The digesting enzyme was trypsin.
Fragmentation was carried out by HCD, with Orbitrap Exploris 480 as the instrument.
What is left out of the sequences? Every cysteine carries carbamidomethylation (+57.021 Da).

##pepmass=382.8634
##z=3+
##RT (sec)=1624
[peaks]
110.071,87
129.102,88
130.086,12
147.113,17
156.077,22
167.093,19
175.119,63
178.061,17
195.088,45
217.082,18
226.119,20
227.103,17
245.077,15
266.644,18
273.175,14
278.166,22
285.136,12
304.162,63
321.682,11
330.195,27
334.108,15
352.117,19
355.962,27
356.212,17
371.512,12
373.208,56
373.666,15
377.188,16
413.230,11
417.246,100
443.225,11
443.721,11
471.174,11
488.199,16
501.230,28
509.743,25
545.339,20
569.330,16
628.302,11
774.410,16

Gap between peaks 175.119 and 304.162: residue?
The match is glutamate (E): gap 129.043, residue mass 129.043.

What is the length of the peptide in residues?
9 amino acid residues.

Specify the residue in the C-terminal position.
R = arginine.

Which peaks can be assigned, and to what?
ion	m/z
y1	175.12
internal-DE-CO	217.08
b2-H2O	226.12
b2-NH3	227.10
internal-DE	245.08
y4^2	273.18
y2	304.16
y5-NH3^2	321.68
y5^2	330.20
p-NH3^3	377.19
y3	417.25
y7-H2O^2	443.23
y7-NH3^2	443.72
b4-NH3	471.17
b4	488.20
y8-NH3^2	501.23
y8^2	509.74
y4	545.34
y6	774.41

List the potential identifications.
1. KDEDNKLER - 99%

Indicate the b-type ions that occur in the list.
b4.